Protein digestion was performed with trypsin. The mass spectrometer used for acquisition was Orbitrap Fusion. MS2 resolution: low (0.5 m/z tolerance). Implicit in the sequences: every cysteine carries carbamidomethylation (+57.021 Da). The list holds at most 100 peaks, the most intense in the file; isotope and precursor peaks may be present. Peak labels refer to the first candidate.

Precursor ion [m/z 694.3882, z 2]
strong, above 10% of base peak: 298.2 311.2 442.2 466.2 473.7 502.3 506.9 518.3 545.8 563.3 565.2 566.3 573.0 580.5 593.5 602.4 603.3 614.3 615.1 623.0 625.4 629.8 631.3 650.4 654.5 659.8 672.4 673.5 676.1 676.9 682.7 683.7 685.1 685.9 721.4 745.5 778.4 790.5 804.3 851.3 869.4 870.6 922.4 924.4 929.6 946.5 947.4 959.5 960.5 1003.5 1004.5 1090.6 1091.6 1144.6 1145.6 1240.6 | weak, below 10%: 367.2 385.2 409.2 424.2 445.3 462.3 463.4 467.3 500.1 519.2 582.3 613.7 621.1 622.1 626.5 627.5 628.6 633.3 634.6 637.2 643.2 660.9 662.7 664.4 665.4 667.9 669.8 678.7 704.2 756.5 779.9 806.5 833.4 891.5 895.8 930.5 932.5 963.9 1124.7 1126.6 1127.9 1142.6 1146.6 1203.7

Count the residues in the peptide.
Residues: 15.

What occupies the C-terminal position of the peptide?
R = arginine.

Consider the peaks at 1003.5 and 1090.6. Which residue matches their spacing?
The match is serine (S): gap 87.1, residue mass 87.0.

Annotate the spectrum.
- 409.2: y3
- 466.2: y4
- 565.2: y5
- 664.4: y6
- 721.4: y7
- 778.4: y8
- 946.5: y10
- 473.7: y10++
- 1003.5: y11
- 502.3: y11++
- 1090.6: y12
- 545.8: y12++
- 1203.7: y13
- 602.4: y13++
- 298.2: b3
- 385.2: b4
- 442.2: b5
- 1142.6: b13
- 367.2: b4-H2O
- 424.2: b5-H2O
- 1124.7: b13-H2O
- 582.3: a7
- 685.1: precursor-H2O++
- 467.3: y4 iso1
- 947.4: y10 iso1
- 1004.5: y11 iso1
- 1091.6: y12 iso1

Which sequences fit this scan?
AILSGPAGGVVGYAR (0.99)

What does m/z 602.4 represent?
That peak, m/z 602.4, is y13++: the last 13 residues (LSGPAGGVVGYAR), charge 2+.

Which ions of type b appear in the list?
b3, b4, b5 and b13.

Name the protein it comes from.
5-oxoprolinase (KP509_30G031800, A0A8T2R247), residues 298 to 312.

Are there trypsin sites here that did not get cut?
The peptide contains none.